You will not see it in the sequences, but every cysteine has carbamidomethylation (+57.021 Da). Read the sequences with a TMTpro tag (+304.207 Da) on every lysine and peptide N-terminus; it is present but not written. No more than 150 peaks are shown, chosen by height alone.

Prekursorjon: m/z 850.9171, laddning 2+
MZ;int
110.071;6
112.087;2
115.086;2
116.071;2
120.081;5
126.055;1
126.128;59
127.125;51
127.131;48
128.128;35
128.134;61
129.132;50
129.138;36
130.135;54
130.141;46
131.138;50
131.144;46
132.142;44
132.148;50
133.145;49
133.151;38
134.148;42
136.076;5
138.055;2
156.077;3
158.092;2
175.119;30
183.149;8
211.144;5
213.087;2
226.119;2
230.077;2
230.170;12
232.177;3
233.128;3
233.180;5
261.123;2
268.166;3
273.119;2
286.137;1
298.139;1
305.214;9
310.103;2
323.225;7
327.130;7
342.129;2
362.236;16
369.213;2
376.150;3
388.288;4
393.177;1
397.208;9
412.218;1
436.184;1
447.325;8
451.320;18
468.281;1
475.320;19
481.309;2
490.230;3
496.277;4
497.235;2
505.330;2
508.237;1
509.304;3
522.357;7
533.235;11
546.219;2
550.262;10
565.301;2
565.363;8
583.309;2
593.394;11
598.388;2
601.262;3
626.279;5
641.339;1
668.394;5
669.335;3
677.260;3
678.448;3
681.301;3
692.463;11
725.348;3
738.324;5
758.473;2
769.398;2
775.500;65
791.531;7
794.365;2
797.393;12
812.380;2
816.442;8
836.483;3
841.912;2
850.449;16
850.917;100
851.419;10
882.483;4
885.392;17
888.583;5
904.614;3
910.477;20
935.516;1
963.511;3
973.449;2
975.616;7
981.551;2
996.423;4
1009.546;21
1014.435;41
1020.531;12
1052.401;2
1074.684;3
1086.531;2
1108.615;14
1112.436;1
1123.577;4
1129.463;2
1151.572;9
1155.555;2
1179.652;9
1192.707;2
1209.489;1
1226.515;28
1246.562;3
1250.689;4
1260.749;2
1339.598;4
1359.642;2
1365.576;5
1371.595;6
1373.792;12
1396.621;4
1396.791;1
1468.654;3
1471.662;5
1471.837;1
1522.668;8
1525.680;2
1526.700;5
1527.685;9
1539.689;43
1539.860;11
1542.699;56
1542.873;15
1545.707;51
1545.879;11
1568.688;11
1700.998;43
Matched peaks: 175.12 is y1 +R, 550.26 is y4 +PYD, 681.30 is y5 +M, 738.32 is y6 +G, 885.39 is y7 +F, 1014.44 is y8 +E, 1129.46 is y9 +D, 1226.52 is y10 +P, 1339.60 is y11 +L, 362.24 is b1 +G, 475.32 is b2 +L, 816.44 is b5 +PDE, 963.51 is b6 +F, 1020.53 is b7 +G, 1151.57 is b8 +M, 158.09 is y1-NH3, 273.12 is y2-NH3, 436.18 is y3-NH3, 533.24 is y4-NH3, 996.42 is y8-H2O, 1112.44 is y9-NH3, 1209.49 is y10-NH3, 447.33 is a2, 935.52 is a6, 1123.58 is a8, 841.91 is p-H2O++, 850.92 is p++, 342.13 is int(PDE), 376.15 is int(PYD), 546.22 is int(PDEFG), 677.26 is int(PDEFGM), 112.09 is R-NH3 immonium, 120.08 is F immonium, 136.08 is Y immonium, 305.21 is whole tag, 126.13 is reporter ion, 127.13 is reporter ion, 127.13 is reporter ion, 128.13 is reporter ion, 128.13 is reporter ion, 129.13 is reporter ion, 129.14 is reporter ion, 130.14 is reporter ion, 130.14 is reporter ion, 131.14 is reporter ion, 131.14 is reporter ion, 132.14 is reporter ion, 132.15 is reporter ion, 133.15 is reporter ion, 133.15 is reporter ion, 134.15 is reporter ion, 851.42 is p++ iso1
Ranked matches:
1) GLPDEFGMPYDR (very high, 99%)
Mods: only the fixed ones; Molecular formula: C70[13C]7H114N16[15N]2O23S; Error: -0.2 ppm; Matched intensity: 61%; Bond coverage: 9 of 11; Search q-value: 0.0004; Precursor neutral mass: 1699.820 Da; Order taken from the database: P9-D11

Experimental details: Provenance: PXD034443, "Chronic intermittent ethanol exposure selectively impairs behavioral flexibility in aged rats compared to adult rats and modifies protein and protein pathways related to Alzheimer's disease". The biological source of the sample is Rattus norvegicus. Sample conditions: material: hippocampus; time: young adult (8 weeks old at start); tmt mix: ethanol gavage and water gavage rats; fraction: 18. enzyme=trypsin. Recorded on Q Exactive HF.